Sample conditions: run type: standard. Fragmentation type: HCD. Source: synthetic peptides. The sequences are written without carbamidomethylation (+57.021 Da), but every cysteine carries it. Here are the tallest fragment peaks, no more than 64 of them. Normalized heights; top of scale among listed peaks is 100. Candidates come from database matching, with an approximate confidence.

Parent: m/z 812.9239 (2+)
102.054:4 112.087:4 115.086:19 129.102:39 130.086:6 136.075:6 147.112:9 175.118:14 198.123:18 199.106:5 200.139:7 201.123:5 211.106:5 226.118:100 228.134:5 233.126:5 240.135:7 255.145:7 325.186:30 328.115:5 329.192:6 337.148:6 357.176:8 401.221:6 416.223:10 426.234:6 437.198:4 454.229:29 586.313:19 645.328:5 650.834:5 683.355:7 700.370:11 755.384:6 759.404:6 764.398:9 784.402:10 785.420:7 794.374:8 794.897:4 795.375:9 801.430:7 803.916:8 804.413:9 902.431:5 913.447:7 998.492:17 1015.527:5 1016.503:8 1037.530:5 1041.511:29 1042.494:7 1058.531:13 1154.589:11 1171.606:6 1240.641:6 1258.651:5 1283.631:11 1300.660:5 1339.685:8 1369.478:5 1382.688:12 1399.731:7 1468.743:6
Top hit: PQVEIGAETGARSGPR 99%
Modified residues: none
Formula: C67H113N23O24
Calculated mass: 1623.8329 Da
Precursor mass error: +0.2 ppm
Matched intensity: 66%
Neutral mass: 1623.833 Da
Order taken from the database: G6-E8, T9-R12, G14-P15
Marked peaks:
175.118  y1 +R
329.192  y3 +GP
416.223  y4 +S
801.430  y8
401.221  y8(2+)
1058.531  y11 +GAE
1171.606  y12 +I
586.313  y12(2+)
1300.660  y13 +E
650.834  y13(2+)
1399.731  y14 +V
700.370  y14(2+)
764.398  y15(2+) +Q
226.118  b2 +PQ
325.186  b3 +V
454.229  b4 +E
255.145  y2-NH3
683.355  y7-NH3
784.402  y8-NH3
913.447  y9-NH3
1041.511  y11-NH3
1154.589  y12-NH3
1283.631  y13-NH3
1382.688  y14-NH3
755.384  y15-H2O(2+)
437.198  b4-NH3
198.123  a2
426.234  a4
803.916  prec-H2O(2+)
804.413  prec-NH3(2+)
200.139  internal QV-CO
228.134  internal QV
357.176  internal QVE
102.054  imm(E)
112.087  imm(R-NH3)